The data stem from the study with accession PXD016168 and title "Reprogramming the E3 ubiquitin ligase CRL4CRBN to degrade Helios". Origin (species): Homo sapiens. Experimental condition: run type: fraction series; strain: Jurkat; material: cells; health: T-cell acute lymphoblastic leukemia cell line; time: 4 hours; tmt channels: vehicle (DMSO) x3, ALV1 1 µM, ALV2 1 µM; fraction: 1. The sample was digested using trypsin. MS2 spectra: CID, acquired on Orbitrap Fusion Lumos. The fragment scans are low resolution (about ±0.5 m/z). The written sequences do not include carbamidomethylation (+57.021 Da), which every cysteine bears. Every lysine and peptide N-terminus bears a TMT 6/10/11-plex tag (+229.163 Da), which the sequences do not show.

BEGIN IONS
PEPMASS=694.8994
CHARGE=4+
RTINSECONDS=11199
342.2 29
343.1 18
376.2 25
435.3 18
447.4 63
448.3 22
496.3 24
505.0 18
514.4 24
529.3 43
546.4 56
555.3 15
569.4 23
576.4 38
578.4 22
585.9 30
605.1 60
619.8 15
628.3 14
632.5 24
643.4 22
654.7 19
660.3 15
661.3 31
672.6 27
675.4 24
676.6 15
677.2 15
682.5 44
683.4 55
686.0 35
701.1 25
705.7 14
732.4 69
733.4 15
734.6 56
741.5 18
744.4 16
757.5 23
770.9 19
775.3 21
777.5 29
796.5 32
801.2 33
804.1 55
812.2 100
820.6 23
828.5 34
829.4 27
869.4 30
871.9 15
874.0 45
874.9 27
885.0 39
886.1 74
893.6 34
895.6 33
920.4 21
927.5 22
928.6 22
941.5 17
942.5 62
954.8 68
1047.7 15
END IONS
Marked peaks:
812.2 → y20^3
886.1 → b14^2
942.5 → b15^2
546.4 → y3
804.1 → y13^2
683.4 → y4
529.3 → b7^2 or y3-NH3
893.6 → y6
801.2 → b12^2 or b20^3
796.5 → y5
585.9 → b8^2
701.1 → b10^2
376.2 → y1
632.5 → y10^2
757.5 → b11^2
820.6 → b13-H2O^2
643.4 → b4 or b9^2
920.4 → b6
1047.7 → b17^2
Proposed sequence: LNVSYNHIDDLSGLIPLHGIK, probability 0.99
Mods: only the fixed ones
Molecular formula: C121[13C]8H208N30[15N]2O35
Monoisotopic mass: 2775.5689 Da
Explained intensity: 37%
Bonds covered: 11 of 20
Measured neutral mass: 2775.568 Da
Stretches of unproven order: N2-N6, H7-I8, S12-L14, G19-I20